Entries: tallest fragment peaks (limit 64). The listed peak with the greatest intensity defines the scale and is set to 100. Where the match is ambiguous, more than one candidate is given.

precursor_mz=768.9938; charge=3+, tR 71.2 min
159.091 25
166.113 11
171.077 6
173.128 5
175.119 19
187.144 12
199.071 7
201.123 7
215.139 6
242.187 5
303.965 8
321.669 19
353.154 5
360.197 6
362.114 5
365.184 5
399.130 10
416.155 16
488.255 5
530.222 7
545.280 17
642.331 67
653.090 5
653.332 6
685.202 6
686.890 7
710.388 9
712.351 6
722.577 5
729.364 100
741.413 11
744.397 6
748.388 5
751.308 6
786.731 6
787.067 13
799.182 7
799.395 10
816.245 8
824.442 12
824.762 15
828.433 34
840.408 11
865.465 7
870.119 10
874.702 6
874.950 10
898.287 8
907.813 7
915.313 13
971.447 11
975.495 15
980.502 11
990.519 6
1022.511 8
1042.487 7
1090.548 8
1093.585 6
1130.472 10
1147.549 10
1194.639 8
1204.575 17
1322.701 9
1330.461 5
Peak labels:
729.364 → y7
642.331 → y6
828.433 → y8
159.091 → Imm-W
321.669 → y6^2
175.119 → y1
1204.575 → y12
545.280 → y5
416.155 → WGGD internal
975.495 → y9
915.313 → b7
1147.549 → y11
816.245 → b6
898.287 → b7-NH3
685.202 → b5
360.197 → y3
362.114 → b3
365.184 → y7^2
488.255 → y4
1330.461 → b11
Interpretation: C(cam)SNC(cam)YMVWGGDFVSPGQQGR - secure
Calculated mass: 2303.9510 Da
Error: +3.7 ppm
Bond coverage: 14 of 19
Protein match: Ryanodine receptor 1 (Ryr1, E9PZQ0)
Position in protein: 1490-1509
Organism: Mus musculus

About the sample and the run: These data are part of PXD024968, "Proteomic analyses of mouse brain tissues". The material is from Mus musculus. Digestion enzyme: trypsin. The peptide ions were fragmented by HCD; the mass spectrometer was Q Exactive HF.